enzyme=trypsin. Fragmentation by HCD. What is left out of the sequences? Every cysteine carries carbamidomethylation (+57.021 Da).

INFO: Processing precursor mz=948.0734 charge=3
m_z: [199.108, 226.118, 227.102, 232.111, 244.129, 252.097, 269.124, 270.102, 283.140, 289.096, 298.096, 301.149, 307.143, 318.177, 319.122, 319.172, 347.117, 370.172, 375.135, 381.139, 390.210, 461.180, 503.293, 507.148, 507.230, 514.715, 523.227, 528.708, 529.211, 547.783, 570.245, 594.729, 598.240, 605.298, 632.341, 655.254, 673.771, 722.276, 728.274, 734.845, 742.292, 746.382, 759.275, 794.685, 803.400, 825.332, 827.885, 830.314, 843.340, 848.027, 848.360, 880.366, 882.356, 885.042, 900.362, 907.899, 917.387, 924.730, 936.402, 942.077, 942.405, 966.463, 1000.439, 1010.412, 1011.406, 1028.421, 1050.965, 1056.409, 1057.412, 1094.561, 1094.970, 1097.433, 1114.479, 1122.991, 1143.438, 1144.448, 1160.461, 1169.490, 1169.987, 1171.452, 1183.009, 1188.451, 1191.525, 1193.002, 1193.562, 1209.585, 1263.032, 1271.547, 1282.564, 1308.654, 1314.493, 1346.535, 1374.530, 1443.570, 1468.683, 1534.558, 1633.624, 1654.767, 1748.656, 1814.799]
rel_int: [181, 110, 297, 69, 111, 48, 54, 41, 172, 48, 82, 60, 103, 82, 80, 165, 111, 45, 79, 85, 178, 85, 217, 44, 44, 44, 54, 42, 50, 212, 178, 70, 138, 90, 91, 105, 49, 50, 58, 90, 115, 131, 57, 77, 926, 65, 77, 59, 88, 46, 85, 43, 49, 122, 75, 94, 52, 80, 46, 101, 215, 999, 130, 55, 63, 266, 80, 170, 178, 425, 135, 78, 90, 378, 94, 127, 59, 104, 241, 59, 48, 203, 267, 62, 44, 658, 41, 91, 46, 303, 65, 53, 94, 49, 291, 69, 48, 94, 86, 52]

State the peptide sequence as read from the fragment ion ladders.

A neutral mass of 2841.198 Da follows from the precursor at m/z 948.0734 with charge 3+.

y ions, from the C-terminus, starting at water plus a proton (19.018):
y? 319.172: +300.154 = unidentified residues
y? 390.210: +71.038 = A
y? 503.293: +113.083 = L/I
y? 632.341: +129.048 = E
y? 746.382: +114.041 = N
y? 803.400: +57.018 = G
y? 966.463: +163.063 = Y
y? 1094.561: +128.098 = K
y? 1209.585: +115.024 = D
y? 1308.654: +99.069 = V
y? 1468.683: +160.029 = C(+57.02)
y? 1654.767: +186.084 = W
y? 1814.799: +160.032 = C(+57.02)
Going from the last y ion to the whole peptide (MH+): 1027.41 = unidentified residues

b-ion series, N-terminus onward, starting at 1.007 (a proton):
b? 301.149: +300.142 = a gap, perhaps H + Y, or N + W
b? 461.180: +160.031 = C(+57.02)
b? 598.240: +137.060 = H
b? 742.292: +144.052 = a gap, perhaps G + S
b? 843.340: +101.048 = T
b? 900.362: +57.022 = G
b? 1028.421: +128.059 = Q
b? 1188.451: +160.030 = C(+57.02)
b? 1374.530: +186.079 = W
b? 1534.558: +160.028 = C(+57.02)
b? 1633.624: +99.066 = V
b? 1748.656: +115.032 = D

So far the sequence reads <300.142>CH<144.052>TGQCWCVDKYGNELA<300.154>, with masses in place of the unread parts. L stands for leucine or isoleucine, which have the same mass.

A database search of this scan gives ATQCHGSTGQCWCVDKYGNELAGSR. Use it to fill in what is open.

Gap 300.142 -> ATQ (300.143)
Gap 144.052 -> GS (144.053)
Gap 300.154 -> GSR (300.155)
Its calculated mass is 2841.202 Da, and the precursor gives 2841.198.

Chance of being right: 99%
Labelled peaks: 319.172 y3, 390.210 y4, 503.293 y5, 632.341 y6, 746.382 y7, 803.400 y8, 966.463 y9, 1094.561 y10, 547.783 y10 2+, 1209.585 y11, 605.298 y11 2+, 1308.654 y12, 1468.683 y13, 734.845 y13 2+, 1654.767 y14, 827.885 y14 2+, 1814.799 y15, 907.899 y15 2+, 1000.439 y17 2+, 1050.965 y18 2+, 1122.991 y20 2+, 1191.525 y21 2+, 1271.547 y22 2+, 848.027 y22 3+, 301.149 b3, 461.180 b4, 598.240 b5, 742.292 b7, 843.340 b8, 900.362 b9, 1028.421 b10, 514.715 b10 2+, 1188.451 b11, 594.729 b11 2+, 1374.530 b12, 1534.558 b13, 1633.624 b14, 1748.656 b15, 1114.479 y20-NH3 2+, 1183.009 y21-NH3 2+, 1263.032 y22-NH3 2+, 283.140 b3-H2O, 825.332 b8-H2O, 882.356 b9-H2O, 1010.412 b10-H2O, 759.275 b13-NH3 2+, 1097.433 b19-NH3 2+, 570.245 a5, 1160.461 a11, 1346.535 a12, 942.077 p-H2O 3+, 942.405 p-NH3 3+, 244.129 int. DK, 270.102 int. CH-CO, 289.096 int. QC, 298.096 int. CH, 319.122 int. CW-CO, 347.117 int. CW, 375.135 int. CVD, 507.148 int. CWC, 848.360 y22 3+ 13C